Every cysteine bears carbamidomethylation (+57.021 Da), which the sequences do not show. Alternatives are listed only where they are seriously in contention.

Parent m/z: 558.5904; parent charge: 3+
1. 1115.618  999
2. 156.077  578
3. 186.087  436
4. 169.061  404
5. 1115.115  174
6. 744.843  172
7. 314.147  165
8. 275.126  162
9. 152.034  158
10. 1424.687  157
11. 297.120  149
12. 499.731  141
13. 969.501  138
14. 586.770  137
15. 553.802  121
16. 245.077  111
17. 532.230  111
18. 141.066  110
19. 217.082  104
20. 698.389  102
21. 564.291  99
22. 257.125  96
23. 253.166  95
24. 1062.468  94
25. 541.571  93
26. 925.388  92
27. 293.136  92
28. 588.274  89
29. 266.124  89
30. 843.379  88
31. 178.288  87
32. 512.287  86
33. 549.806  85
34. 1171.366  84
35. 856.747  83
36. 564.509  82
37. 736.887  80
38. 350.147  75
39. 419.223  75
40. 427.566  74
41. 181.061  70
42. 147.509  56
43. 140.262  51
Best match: GQGQQIHQQTQM(ox)HH 90%
PTMs: oxidation on M12; Chemical formula: C67H104N26O23S; Theoretical neutral mass: 1672.7488 Da; Precursor mass error: +0.3 ppm; Matched intensity: 36%; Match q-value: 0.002; Measured neutral mass: 1672.749 Da
Fragment assignments:
y1: 156.077
b2-NH3: 169.061
b2: 186.087
y2-H2O: 275.126
y2: 293.136
internal-QGQ: 314.147
y9²⁺: 588.274
y12²⁺: 744.843
y7: 925.388
y12-CH4SO: 1424.687

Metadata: This sample is of Caenorhabditis elegans origin. Experimental condition: strain: syp-4::ha(ie29); gfp::cosa-1(meIs8); genotype: HA-tagged SYP-4, GFP-tagged COSA-1; material: meiotic nuclei from germline; time: young adult (48 hours after L1); medium: peptone-enriched nematode growth medium with E. coli OP50; treatment: bait: anti-HA antibody (SYP-4::HA); extract: anti-HA immunoprecipitation, in-gel digestion. Proteins were digested with chymotrypsin.